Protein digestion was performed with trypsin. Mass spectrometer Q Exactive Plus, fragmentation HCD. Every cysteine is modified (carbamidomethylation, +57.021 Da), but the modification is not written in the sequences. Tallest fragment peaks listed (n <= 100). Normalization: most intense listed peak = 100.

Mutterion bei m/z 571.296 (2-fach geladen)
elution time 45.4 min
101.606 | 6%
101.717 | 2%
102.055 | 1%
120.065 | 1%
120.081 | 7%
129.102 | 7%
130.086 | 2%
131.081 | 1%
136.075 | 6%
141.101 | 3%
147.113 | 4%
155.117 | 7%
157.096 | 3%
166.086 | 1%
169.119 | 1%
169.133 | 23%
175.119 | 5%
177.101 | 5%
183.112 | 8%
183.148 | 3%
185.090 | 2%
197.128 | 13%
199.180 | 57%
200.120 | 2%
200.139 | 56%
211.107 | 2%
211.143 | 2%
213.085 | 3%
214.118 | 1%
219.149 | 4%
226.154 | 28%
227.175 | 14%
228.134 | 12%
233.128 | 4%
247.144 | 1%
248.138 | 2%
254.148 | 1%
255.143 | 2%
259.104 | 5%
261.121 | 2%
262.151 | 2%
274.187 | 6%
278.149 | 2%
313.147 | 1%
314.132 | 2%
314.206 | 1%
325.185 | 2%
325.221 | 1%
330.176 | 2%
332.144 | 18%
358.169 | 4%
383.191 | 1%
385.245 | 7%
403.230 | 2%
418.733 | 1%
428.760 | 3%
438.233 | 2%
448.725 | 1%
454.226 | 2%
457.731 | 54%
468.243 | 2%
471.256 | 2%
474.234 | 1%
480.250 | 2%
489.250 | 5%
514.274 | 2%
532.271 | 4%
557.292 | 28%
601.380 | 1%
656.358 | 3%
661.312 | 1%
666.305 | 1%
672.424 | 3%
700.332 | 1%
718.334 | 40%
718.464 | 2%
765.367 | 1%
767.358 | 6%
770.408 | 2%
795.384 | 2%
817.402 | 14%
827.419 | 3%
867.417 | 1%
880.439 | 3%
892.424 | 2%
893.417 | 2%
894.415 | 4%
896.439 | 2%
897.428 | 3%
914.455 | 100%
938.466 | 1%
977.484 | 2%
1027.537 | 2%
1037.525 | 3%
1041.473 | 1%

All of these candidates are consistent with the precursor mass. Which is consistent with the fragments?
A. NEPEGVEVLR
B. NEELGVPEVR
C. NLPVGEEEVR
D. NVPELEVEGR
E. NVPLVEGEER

Option C, NLPVGEEEVR. How many b and y ions does each candidate match? 3 for A, 5 for B, 13 for C, 4 for D and 5 for E.

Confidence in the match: firm, 99%
Fragment annotation: 914.455 y8, 200.139 a2, 457.731 y8^2+, 718.334 y6, 169.133 PV-CO internal, 817.402 y7, 197.128 PV internal, 228.134 b2, 129.102 VG-CO internal, 274.187 y2, 175.119 y1, 532.271 y4, 183.148 LP-CO internal, 897.428 y8-NH3, 157.096 VG internal, 325.185 b3, 896.439 y8-H2O, 514.274 y9^2+, 1027.537 y9, 403.230 y3, 211.143 LP internal, 211.107 b2-NH3, 383.191 PVGE internal, 661.312 y5, 448.725 y8-H2O^2+, 254.148 PVG internal, 102.055 imm(E)